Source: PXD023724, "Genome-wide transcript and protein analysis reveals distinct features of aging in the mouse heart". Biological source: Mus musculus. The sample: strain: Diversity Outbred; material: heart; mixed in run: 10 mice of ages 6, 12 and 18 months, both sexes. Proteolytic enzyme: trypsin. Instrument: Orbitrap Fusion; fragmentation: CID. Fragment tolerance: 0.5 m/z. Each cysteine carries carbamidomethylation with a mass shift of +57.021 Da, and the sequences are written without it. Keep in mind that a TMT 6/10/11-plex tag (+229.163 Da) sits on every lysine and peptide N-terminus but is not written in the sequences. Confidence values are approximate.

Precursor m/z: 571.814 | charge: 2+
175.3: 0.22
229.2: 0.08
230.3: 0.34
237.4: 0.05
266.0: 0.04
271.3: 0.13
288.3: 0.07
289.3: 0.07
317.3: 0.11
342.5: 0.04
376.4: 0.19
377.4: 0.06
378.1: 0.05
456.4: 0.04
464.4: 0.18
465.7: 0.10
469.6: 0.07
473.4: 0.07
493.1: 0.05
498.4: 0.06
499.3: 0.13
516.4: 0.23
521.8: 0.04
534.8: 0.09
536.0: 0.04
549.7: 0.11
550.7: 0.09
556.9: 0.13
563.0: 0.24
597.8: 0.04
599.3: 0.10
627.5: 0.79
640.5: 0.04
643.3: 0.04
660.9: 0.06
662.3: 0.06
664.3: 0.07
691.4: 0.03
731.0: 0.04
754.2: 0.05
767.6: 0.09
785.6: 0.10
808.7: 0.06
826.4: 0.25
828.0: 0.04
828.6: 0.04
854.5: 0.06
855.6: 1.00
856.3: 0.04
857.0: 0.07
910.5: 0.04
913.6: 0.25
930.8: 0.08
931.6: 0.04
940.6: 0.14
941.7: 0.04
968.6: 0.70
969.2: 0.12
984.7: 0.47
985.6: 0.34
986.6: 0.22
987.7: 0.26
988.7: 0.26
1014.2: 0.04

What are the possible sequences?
{"SFYPMLR": 0.90}

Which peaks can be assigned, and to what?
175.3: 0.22 y1
229.2: 0.08 unassigned
230.3: 0.34 unassigned
237.4: 0.05 unassigned
266.0: 0.04 unassigned
271.3: 0.13 y2-NH3
288.3: 0.07 y2
289.3: 0.07 unassigned
317.3: 0.11 b1
342.5: 0.04 unassigned
376.4: 0.19 unassigned
377.4: 0.06 unassigned
378.1: 0.05 unassigned
456.4: 0.04 unassigned
464.4: 0.18 b2
465.7: 0.10 unassigned
469.6: 0.07 unassigned
473.4: 0.07 unassigned
493.1: 0.05 unassigned
498.4: 0.06 y4-H2O
499.3: 0.13 y4-NH3
516.4: 0.23 y4
521.8: 0.04 unassigned
534.8: 0.09 unassigned
536.0: 0.04 unassigned
549.7: 0.11 unassigned
550.7: 0.09 unassigned
556.9: 0.13 unassigned
563.0: 0.24 precursor-H2O++
597.8: 0.04 unassigned
599.3: 0.10 a3
627.5: 0.79 b3
640.5: 0.04 unassigned
643.3: 0.04 unassigned
660.9: 0.06 unassigned
662.3: 0.06 y5-NH3
664.3: 0.07 unassigned
691.4: 0.03 unassigned
731.0: 0.04 unassigned
754.2: 0.05 unassigned
767.6: 0.09 unassigned
785.6: 0.10 unassigned
808.7: 0.06 unassigned
826.4: 0.25 y6
828.0: 0.04 unassigned
828.6: 0.04 unassigned
854.5: 0.06 unassigned
855.6: 1.00 b5
856.3: 0.04 unassigned
857.0: 0.07 unassigned
910.5: 0.04 unassigned
913.6: 0.25 unassigned
930.8: 0.08 unassigned
931.6: 0.04 unassigned
940.6: 0.14 unassigned
941.7: 0.04 unassigned
968.6: 0.70 b6
969.2: 0.12 unassigned
984.7: 0.47 unassigned
985.6: 0.34 unassigned
986.6: 0.22 unassigned
987.7: 0.26 unassigned
988.7: 0.26 unassigned
1014.2: 0.04 unassigned

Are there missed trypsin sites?
No.

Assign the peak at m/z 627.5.
The identity of the m/z 627.5 peak is b3: the first 3 residues (SFY), charge 1+.

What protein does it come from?
Nesprin-2 (Syne2, Q6ZWQ0), residues 6860 to 6866.

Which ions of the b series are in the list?
b1, b2, b3, b5 and b6.